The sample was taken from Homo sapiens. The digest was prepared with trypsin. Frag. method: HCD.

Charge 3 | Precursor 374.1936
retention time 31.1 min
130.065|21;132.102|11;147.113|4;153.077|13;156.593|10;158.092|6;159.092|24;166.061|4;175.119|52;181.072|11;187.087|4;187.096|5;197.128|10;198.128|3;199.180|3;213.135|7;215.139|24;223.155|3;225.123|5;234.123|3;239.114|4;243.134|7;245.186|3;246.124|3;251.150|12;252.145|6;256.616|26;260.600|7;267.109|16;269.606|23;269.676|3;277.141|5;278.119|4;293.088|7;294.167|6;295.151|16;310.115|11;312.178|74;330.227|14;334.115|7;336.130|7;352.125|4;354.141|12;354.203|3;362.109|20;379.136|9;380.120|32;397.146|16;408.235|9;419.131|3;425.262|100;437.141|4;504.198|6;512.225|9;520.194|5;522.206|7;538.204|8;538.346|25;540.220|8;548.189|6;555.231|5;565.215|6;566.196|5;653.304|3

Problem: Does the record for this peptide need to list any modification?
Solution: Yes, specifically carbamylation on the N-terminus.

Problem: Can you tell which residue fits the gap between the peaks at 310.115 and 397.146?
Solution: With a residue mass of 87.032, serine (S) matches the gap of 87.031.

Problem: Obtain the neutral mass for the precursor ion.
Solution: The value is 1119.559 Da, the product of (m/z − 1.00728) and 3.

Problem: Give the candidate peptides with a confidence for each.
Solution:
1. [Carbamyl]-HESWLLHR: near certain

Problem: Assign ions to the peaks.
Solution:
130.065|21 n/a;132.102|11 n/a;147.113|4 n/a;153.077|13 a1;156.593|10 y2²⁺;158.092|6 y1-NH3;159.092|24 imm(W);166.061|4 n/a;175.119|52 y1;181.072|11 b1;187.087|4 n/a;187.096|5 n/a;197.128|10 n/a;198.128|3 n/a;199.180|3 n/a;213.135|7 y3²⁺;215.139|24 n/a;223.155|3 int(LH-CO);225.123|5 n/a;234.123|3 n/a;239.114|4 n/a;243.134|7 n/a;245.186|3 n/a;246.124|3 n/a;251.150|12 int(LH);252.145|6 n/a;256.616|26 n/a;260.600|7 n/a;267.109|16 n/a;269.606|23 n/a;269.676|3 y4²⁺;277.141|5 n/a;278.119|4 n/a;293.088|7 n/a;294.167|6 y2-H2O;295.151|16 y2-NH3;310.115|11 b2;312.178|74 y2;330.227|14 n/a;334.115|7 n/a;336.130|7 n/a;352.125|4 n/a;354.141|12 n/a;354.203|3 y5-NH3²⁺;362.109|20 n/a;379.136|9 b3-H2O;380.120|32 n/a;397.146|16 b3;408.235|9 y3-NH3;419.131|3 n/a;425.262|100 y3;437.141|4 n/a;504.198|6 n/a;512.225|9 n/a;520.194|5 n/a;522.206|7 n/a;538.204|8 n/a;538.346|25 y4;540.220|8 n/a;548.189|6 n/a;555.231|5 n/a;565.215|6 b4-H2O;566.196|5 n/a;653.304|3 n/a

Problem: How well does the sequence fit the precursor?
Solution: That is an error of +1.4 ppm, since the calculated m/z is 374.1931.

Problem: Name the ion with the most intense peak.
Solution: That peak, m/z 425.262, is y3: the last 3 residues (LHR), charge 1+.